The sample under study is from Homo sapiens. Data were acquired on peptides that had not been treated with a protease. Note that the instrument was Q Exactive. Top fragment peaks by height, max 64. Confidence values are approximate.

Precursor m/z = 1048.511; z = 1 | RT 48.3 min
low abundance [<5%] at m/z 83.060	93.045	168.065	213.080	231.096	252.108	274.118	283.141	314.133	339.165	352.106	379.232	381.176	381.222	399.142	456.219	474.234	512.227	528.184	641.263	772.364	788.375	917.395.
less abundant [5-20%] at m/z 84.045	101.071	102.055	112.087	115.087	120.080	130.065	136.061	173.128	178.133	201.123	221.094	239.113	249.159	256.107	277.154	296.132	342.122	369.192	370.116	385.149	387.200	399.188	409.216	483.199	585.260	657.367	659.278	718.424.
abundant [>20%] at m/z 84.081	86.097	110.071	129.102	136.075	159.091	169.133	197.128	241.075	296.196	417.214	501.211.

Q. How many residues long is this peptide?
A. It contains 9 residues.

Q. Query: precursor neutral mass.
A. In daltons, 1047.504, from (m/z − 1.00728) × 1.

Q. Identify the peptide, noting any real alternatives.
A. LYIGTHCEI, probability 99%

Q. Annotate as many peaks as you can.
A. immonium E-H2O (84.045); immonium L/I (86.097); immonium E (102.055); immonium H (110.071); immonium Y (136.075); a2 (249.159); b2 (277.154); int. GTH (296.132); int. THC (342.122); int. HCE-H2O (352.106); int. HCE (370.116); int. GTHC (399.142); int. IGTH (409.216); y4-H2O (483.199); y4 (501.211); y6-H2O (641.263); y6 (659.278); y7 (772.364); b7 (788.375)

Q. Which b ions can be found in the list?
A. b2 and b7.

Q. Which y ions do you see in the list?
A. y4, y6 and y7.

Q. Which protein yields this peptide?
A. Protocadherin Fat 1 (FAT1, Q14517), residues 4043 to 4051.

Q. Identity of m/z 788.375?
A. m/z: 788.375 | Ion: b7 | Description: the first 7 residues (LYIGTHC), charge 1+